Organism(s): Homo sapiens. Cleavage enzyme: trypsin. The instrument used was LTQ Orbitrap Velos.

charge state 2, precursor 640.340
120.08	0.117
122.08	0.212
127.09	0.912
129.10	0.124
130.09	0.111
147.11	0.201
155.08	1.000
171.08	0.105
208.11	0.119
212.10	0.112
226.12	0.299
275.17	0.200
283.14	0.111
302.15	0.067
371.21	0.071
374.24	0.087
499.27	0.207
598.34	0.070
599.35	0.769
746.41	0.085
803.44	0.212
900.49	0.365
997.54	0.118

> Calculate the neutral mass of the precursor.
First m/z − 1.00728, then × 2: 1278.665 Da.

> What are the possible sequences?
#1 GPAGPPGFPGAVGAK, probability 99%

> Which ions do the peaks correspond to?
155.08  b2
127.09  a2
599.35  y7
900.49  y10
226.12  b3
803.44  y9
499.27  y11(2+)
147.11  y1
275.17  y3
129.10  y1-H2O
208.11  b3-H2O
997.54  y11
120.08  imm F
130.09  y1-NH3
283.14  b4
374.24  y4
746.41  y8
302.15  internal PGF

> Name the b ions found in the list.
b2, b3 and b4.